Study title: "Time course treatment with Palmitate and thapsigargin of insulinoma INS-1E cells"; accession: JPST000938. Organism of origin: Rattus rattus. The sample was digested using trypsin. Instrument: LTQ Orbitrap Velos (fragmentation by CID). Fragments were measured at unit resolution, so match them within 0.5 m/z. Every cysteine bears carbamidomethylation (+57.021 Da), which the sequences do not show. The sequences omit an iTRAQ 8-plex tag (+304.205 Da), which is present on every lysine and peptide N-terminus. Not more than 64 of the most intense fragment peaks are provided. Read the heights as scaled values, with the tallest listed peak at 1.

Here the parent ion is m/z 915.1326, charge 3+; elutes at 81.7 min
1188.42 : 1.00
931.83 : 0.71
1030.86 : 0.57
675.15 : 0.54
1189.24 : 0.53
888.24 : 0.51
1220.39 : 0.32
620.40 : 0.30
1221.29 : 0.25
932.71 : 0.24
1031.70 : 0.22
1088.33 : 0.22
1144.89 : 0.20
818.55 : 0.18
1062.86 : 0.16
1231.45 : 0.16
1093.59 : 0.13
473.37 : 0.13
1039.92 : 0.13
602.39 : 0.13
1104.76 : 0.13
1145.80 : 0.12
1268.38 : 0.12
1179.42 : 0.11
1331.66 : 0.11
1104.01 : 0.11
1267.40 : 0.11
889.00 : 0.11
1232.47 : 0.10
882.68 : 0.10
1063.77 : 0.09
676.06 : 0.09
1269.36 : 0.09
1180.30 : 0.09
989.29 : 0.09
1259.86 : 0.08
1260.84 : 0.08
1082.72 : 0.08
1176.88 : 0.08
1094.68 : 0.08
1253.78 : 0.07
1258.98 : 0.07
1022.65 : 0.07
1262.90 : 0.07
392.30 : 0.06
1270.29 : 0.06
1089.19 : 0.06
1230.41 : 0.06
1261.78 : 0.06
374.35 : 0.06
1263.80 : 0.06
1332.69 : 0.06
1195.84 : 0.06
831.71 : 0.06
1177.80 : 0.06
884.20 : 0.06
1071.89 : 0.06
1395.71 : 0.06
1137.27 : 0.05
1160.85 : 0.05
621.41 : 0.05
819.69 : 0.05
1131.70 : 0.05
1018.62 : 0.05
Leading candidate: SLDM[Oxidation]DSIIAEVRAQYEEIANR
Estimated confidence: high
Mods: oxidation on M4 | Calculated monoisotopic mass: 2742.3801 Da | Error: -1.5 ppm | Matched intensity: 34% | Cleavages seen: 12 of 20 | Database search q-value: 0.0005 | Precursor neutral mass: 2742.376 Da | Order not fixed by the main ion series: L2-D3, A9-E10, V11-R12, Q14-E16, I18-R21
Peak assignments: {"y16++": 931.83, "y11++": 675.15, "y15++": 888.24, "b3": 620.40, "y18++ or b16-H2O++": 1062.86, "y9": 1093.59, "y4": 473.37, "y5": 602.39, "b5": 882.68, "y17++": 989.29, "b7": 1082.72, "y20++": 1176.88, "y9 M+1": 1094.68, "y8": 1022.65, "b1": 392.30, "b8": 1195.84, "y14++": 831.71, "b16++": 1071.89, "b10": 1395.71, "b3 M+1": 621.41}